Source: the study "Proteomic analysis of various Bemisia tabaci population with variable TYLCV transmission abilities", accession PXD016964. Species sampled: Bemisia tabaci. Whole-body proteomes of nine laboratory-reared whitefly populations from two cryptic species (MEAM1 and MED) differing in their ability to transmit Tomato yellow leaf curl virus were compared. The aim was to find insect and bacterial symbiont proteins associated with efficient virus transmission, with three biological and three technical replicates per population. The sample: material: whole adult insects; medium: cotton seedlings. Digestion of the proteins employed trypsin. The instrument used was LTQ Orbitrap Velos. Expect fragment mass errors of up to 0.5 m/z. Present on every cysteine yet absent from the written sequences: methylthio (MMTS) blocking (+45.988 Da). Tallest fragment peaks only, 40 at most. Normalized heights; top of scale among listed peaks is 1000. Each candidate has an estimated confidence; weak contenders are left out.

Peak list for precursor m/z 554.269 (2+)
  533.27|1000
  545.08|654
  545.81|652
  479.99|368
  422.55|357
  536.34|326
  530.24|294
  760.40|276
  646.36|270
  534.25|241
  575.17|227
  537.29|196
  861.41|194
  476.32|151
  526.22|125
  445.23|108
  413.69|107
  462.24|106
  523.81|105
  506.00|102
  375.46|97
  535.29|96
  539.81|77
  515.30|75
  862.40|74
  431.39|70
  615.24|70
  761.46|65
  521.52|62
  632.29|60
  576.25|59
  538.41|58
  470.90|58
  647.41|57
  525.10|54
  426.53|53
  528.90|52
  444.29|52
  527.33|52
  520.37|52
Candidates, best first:
1) CPTNLGTTVR [99%]
Modifications: only the fixed ones
Formula: C44H78N14O15S2
Theoretical neutral mass: 1106.5212 Da
Share of listed intensity explained: 58%
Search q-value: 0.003
Observed mass: 1106.523 Da
Specificity: one end was not made by the enzyme
What each peak is:
| m/z | ion |
|---|---|
| 431.39 | y8^2 |
| 445.23 | b4-NH3 |
| 462.24 | b4 |
| 476.32 | y4 |
| 479.99 | y9^2 |
| 515.30 | y5-H2O |
| 533.27 | y5 |
| 534.25 | y5 isotope |
| 545.08 | prec-H2O^2 |
| 575.17 | b5 |
| 576.25 | b5 isotope |
| 615.24 | b6-NH3 |
| 632.29 | b6 |
| 646.36 | y6 |
| 647.41 | y6 isotope |
| 760.40 | y7 |
| 761.46 | y7 isotope |
| 861.41 | y8 |
| 862.40 | y8 isotope |